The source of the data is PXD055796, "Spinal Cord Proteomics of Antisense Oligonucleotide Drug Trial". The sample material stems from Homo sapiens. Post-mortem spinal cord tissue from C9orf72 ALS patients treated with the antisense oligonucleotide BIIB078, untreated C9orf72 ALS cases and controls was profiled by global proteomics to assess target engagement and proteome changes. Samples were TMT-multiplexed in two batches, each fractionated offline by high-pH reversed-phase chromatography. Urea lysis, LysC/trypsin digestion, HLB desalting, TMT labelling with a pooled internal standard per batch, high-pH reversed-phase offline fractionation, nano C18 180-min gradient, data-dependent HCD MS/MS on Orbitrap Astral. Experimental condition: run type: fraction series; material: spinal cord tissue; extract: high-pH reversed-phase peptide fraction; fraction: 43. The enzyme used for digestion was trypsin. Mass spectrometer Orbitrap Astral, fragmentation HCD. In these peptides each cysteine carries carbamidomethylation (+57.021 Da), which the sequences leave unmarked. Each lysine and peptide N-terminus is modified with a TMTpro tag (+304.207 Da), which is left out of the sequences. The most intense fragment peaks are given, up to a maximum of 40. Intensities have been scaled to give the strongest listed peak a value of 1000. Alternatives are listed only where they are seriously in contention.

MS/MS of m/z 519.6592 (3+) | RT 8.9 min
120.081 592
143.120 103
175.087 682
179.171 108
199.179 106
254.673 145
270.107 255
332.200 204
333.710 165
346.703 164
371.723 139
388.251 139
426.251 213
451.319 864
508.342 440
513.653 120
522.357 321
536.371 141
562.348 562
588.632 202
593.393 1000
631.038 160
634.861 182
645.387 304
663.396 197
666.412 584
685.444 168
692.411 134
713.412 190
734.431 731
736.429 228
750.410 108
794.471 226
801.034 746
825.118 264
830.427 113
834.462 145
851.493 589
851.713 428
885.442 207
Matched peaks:
120.08	immonium F
451.32	y(1)
513.65	precursor-H2O+++
522.36	y(2)
593.39	y(3)
666.41	b(3)
794.47	b(4)
834.46	b(5)-NH3
851.49	b(5)
Potential peptides: {"TIFQGIAAK": "99%"}
Modifications: only the fixed ones; Formula: C60[13C]14H123N13[15N]4O18; Monoisotopic mass: 1555.9583 Da; Error: -1.6 ppm; Explained intensity: 36%; Cleavages seen: 6 of 8; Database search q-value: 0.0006; Precursor neutral mass: 1555.956 Da; Order not shown by the fragments: T1-F3